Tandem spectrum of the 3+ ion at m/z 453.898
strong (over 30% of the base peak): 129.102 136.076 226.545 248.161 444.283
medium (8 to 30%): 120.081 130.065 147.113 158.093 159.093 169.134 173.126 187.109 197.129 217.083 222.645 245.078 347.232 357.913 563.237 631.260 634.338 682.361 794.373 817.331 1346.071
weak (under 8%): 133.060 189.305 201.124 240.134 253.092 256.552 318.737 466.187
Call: DEEKEWVPVTK, probability 99%
Mods: none | Formula: C61H94N14O21 | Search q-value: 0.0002
Assignments:
y(4)	444.28
y(1)-H2O	129.10
y(2)	248.16
y(4)++	222.65
a(2)	217.08
immonium W	159.09
b(6)	817.33
b(2)	245.08
y(1)	147.11
y(3)	347.23
b(5)	631.26

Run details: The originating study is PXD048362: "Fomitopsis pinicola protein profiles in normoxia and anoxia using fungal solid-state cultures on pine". The sample derives from Fomitopsis pinicola. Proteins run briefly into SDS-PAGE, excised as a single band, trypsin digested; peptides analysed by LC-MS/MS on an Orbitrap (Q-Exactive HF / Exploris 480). The proteins had been digested by trypsin. Spectrometer: Orbitrap Exploris 480.